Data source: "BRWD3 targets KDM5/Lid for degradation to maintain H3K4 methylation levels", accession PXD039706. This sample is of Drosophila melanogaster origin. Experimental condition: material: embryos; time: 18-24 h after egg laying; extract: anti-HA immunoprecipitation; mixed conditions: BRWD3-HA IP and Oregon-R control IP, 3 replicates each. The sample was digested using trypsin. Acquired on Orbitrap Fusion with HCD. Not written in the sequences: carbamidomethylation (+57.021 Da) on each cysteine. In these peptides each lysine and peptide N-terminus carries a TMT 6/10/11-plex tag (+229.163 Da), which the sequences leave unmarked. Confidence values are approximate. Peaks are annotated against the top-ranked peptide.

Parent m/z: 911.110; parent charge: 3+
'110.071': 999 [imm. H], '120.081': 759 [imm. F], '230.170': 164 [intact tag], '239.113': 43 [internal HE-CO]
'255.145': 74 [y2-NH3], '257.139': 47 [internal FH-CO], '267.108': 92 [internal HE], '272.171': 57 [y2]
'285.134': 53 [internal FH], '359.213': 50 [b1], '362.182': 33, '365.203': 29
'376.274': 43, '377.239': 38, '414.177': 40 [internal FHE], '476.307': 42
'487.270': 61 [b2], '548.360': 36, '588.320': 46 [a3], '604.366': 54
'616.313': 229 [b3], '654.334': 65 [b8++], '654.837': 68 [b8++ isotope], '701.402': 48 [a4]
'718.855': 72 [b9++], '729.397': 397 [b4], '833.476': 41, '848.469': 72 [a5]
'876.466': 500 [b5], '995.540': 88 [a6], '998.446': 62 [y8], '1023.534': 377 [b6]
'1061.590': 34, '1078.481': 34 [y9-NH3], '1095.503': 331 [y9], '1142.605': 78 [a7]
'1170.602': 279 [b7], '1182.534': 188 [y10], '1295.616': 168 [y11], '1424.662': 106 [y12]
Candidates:
* EQELFFFHELSPGSCFFQPR, probability 99%
Mods: only the fixed ones
Molecular formula: C125[13C]4H180N29[15N]O34S
Monoisotopic mass: 2730.3103 Da
Bonds covered: 13 of 19
Source protein: threonine--tRNA ligase (ThrRS, Q8MRL7)
Position in protein: 355-374
Protein's organism: Drosophila melanogaster
Observed mass: 2730.308 Da